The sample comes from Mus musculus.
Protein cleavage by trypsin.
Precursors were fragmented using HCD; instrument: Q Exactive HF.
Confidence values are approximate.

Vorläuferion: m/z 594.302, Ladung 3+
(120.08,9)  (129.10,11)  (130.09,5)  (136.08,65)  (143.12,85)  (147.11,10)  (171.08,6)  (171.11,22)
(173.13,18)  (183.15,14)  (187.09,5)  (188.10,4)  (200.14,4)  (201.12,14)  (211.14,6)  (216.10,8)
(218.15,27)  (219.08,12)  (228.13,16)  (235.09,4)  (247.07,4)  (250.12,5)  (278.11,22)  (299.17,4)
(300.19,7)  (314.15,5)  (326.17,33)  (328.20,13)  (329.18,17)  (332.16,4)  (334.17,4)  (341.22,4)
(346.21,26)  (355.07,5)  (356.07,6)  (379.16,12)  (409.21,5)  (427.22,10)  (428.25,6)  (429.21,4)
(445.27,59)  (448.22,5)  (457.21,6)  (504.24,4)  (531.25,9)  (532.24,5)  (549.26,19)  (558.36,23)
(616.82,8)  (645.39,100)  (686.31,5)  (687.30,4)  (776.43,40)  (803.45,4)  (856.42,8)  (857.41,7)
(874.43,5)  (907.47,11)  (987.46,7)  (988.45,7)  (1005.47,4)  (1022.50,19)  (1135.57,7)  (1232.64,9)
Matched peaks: y6 (645.39) | a2 (143.12) | immonium Y (136.08) | y4 (445.27) | y7 (776.43) | PLD internal (326.17) | y2 (218.15) | y3 (346.21) | y5 (558.36) | b2 (171.11) | YN internal (278.11) | y9 (1022.50) | b5 (549.26) | y3-NH3 (329.18) | VQ internal (228.13) | PL-CO internal (183.15) | y2-NH3 (201.12) | y3-H2O (328.20) | MS internal (219.08) | YNT internal (379.16) | y8 (907.47) | y1-H2O (129.10) | y1 (147.11) | TPLD internal (427.22) | b5-H2O (531.25) | y11 (1232.64) | NT internal (216.10) | b8-H2O (856.42) | y11²⁺ (616.82) | b9-H2O (987.46) | b9-NH3 (988.45) | y10 (1135.57) | SIV internal (300.19) | b8-NH3 (857.41) | PL internal (211.14) | PLDM internal (457.21) | y4-NH3 (428.25) | b8 (874.43) | b5-NH3 (532.24) | YN-CO internal (250.12) | MSI-H2O internal (314.15) | y1-NH3 (130.09) | b4 (448.22) | MSI internal (332.16) | DM internal (247.07) | b9 (1005.47) | VQA internal (299.17) | NT-CO internal (188.10) | y2-H2O (200.14) | b3 (334.17) | IVQ internal (341.22)
Proposed sequence: GIYNTPLDMMSIVQAK (very strong)
Mods: none | Monoisotopic mass: 1779.8899 Da | Share of listed intensity explained: 91% | Bond coverage: 14 of 15 | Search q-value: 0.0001 | From protein: Nebulin (Neb, A0A571BF58) | Species: Mus musculus | Measured neutral mass: 1779.884 Da | Residues the ladder does not order: G1-I2